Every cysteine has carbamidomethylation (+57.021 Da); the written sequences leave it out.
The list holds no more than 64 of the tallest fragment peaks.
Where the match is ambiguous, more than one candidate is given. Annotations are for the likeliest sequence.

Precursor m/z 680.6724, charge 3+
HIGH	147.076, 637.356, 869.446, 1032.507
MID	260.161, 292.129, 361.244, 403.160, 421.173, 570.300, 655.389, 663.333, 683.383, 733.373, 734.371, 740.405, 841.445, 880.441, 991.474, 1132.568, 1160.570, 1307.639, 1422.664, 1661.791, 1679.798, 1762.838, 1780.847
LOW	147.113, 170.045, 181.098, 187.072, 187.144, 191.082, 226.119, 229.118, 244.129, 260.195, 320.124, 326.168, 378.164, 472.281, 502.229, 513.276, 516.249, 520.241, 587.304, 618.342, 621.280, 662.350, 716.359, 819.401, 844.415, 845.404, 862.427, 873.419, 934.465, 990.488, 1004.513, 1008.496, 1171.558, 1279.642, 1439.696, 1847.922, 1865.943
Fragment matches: b9 (869.446); y1 (147.076); b10 (1032.507); b16-18 (1762.838); b7 (683.383); b11 (1160.570); b8 (740.405); b16 (1780.847); y7 (880.441); b15-18 (1661.791); b6 (570.300); b15 (1679.798); b13 (1422.664); EYQ-18 internal (403.160); EYQ internal (421.173); YQ internal (292.129); b12 (1307.639); a11 (1132.568); y6 (733.373); y2 (260.161); a7 (655.389); y8-17 (991.474); GE internal (187.072); b5 (513.276); a10 (1004.513); y5 (618.342); y8 (1008.496); a12 (1279.642); y8-18 (990.488); y7-18 (862.427); DK internal (244.129); FDKE internal (520.241); y9 (1171.558)
Best candidate: RLGGEGLGEYQFDKETLQ (confidence 99%)
Elemental formula: C89H138N24O31 | Calculated mass: 2038.9960 Da | Matched intensity: 73% | Cleavages seen: 12 of 17 | Organism: Nematostella vectensis | Stretches of unproven order: R1-E5, K14-E15

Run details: The sample was prepared from Nematostella vectensis. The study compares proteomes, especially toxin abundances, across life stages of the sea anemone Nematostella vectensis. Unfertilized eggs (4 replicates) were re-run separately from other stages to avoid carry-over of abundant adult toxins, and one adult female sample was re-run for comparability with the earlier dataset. The protein sample was treated with trypsin for digestion. The mass spectrometer used for acquisition was Q Exactive. The software merged each recognised isotope cluster into one peak at charge 1.